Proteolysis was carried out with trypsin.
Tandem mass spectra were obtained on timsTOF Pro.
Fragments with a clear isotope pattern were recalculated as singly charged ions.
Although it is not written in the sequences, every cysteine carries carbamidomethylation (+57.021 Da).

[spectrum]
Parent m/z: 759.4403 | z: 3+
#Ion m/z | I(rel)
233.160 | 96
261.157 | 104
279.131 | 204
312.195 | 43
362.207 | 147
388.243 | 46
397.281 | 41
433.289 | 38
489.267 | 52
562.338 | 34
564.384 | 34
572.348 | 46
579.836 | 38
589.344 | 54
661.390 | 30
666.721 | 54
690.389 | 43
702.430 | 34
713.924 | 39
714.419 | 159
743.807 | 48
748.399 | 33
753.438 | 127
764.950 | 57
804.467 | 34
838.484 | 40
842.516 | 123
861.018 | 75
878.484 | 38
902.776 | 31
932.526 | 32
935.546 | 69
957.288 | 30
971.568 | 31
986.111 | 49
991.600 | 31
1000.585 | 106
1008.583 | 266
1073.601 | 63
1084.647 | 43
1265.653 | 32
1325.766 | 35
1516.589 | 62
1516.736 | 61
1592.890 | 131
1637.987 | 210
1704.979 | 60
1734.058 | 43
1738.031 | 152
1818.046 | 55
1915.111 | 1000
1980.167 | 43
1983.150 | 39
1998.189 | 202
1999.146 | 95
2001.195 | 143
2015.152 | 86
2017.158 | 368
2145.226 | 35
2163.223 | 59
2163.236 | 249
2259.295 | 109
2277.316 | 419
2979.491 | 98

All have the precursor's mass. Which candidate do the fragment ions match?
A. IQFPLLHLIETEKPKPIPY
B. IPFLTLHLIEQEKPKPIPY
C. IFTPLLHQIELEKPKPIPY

C - IFTPLLHQIELEKPKPIPY. The matched b and y ions number 7 for A, 10 for B and 15 for C.

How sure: 0.99
Fragment ions: 1915.111 y16, 1008.583 y17++, 279.131 y2, 1998.189 b17, 714.419 y6, 362.207 b3, 753.438 parent-H2O+++, 842.516 y7, 261.157 b2, 1999.146 y17-NH3, 1073.601 y18-NH3++, 1704.979 y14, 2163.223 y18, 1818.046 y15, 589.344 PLLHQ internal, 489.267 y4, 572.348 b5, 1084.647 y9, 312.195 TPL internal, 1980.167 b17-H2O, 2145.226 y18-H2O, 702.430 PLLHQI internal, 804.467 b7-H2O, 932.526 b8-H2O, 971.568 y8